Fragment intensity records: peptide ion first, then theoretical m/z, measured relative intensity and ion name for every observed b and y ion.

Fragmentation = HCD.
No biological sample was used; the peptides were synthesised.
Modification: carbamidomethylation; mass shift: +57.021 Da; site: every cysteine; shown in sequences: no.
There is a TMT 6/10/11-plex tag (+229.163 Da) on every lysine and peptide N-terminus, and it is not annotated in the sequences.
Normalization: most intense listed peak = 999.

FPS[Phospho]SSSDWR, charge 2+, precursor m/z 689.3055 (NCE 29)
175.119|70 "y1"
361.198|999 "y2"
377.239|290 "b1"
650.289|10 "y5"
737.321|40 "y6"
1017.413|60 "b7"

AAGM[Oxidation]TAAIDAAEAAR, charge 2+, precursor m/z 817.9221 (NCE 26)
175.119|240 "y1"
301.207|360 "b1"
317.193|270 "y3"
372.244|260 "b2"
429.266|90 "b3"
517.273|30 "y5"
576.301|80 "b4"
588.310|999 "y6"
677.349|90 "b5"
703.337|100 "y7"
748.386|100 "b6"
887.458|100 "y9"
932.507|100 "b8"
958.495|170 "y10"
1047.534|380 "b9"
1059.543|90 "y11"
1118.571|40 "b10"
1263.600|60 "y13"
1318.651|60 "b12"
1334.637|90 "y14"
1460.725|40 "b14"

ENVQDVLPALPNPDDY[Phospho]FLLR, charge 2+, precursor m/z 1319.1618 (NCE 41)
175.119|200 "y1"
288.203|80 "y2"
359.213|240 "b1"
401.287|40 "y3"
473.256|350 "b2"
548.355|30 "y4"
572.324|150 "b3"
700.383|130 "b4"
791.385|210 "y5"
815.410|999 "b5"
906.412|170 "y6"
914.478|250 "b6"
1021.439|30 "y7"
1027.562|140 "b7"
1118.492|70 "y8"
1124.615|30 "b8"
1195.652|30 "b9"
1329.588|80 "y10"
1442.672|20 "y11"
1513.709|40 "y12"
1610.761|40 "y13"